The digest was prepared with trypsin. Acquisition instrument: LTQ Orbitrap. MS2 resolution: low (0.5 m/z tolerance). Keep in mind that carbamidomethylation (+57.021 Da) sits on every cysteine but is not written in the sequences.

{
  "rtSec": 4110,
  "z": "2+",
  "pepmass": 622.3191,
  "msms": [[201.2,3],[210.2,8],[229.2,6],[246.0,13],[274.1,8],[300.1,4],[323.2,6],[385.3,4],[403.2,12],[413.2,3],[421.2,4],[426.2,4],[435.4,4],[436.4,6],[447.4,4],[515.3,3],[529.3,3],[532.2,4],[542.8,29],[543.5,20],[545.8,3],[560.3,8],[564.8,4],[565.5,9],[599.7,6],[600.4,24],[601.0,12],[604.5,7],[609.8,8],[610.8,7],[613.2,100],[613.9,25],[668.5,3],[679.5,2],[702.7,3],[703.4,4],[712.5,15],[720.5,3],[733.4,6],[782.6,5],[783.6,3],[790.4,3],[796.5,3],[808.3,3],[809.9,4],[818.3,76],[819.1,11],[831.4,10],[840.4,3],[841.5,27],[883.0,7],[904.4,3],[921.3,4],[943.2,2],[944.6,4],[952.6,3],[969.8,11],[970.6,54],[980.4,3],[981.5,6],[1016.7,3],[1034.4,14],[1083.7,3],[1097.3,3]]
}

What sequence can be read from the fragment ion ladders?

The precursor, m/z 622.3191 with charge state 2+, has neutral mass 1242.624 Da.

y series, read from the C-terminus, beginning at water plus a proton (19.018):
y? 210.2: +191.2 = a gap, left open
y? 323.2: +113.0 = L/I
y? 436.4: +113.2 = L/I
y? 565.5: +129.1 = E
y? 712.5: +147.0 = F
y? 841.5: +129.0 = E
y? 970.6: +129.1 = E
y? 1083.7: +113.1 = L/I
Going from the last y ion to the whole peptide (MH+): 159.9 = C(+57.02)

From a start of one proton (1.007), the b ions read from the N-terminal end:
b2 274.1: +273.1 = a gap, perhaps C(+57.02) + L/I, or S + W
b3 403.2: +129.1 = E
b4 532.2: +129.0 = E
b6 808.3: +276.1 = a gap, perhaps E + F, or E + M(+15.99), or L/I + Y
b8 1034.4: +226.1 = a gap, perhaps E + P, or L/I + L/I
Step from the final b ion to the whole peptide (MH+ - H2O): 191.2 = a gap, left open

Combined: CLEEFELL(191.2 Da). These steps give only the mass of each gap. Any L could be I.

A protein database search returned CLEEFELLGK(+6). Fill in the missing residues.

191.2 Da is GK(+6), whose residues add up to 191.137.
The peptide's calculated mass is 1242.626 Da.

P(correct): 99%
Explained peaks: {"p-H2O++": 613.2, "y8": 970.6, "y7": 841.5, "y6": 712.5, "b8": 1034.4, "a2": 246.0, "b3": 403.2, "y5": 565.5, "y2": 210.2, "b2": 274.1, "y4": 436.4, "y3": 323.2, "b4": 532.2, "b3-H2O": 385.3, "y9": 1083.7, "b6": 808.3, "b6-H2O": 790.4, "y8-H2O": 952.6}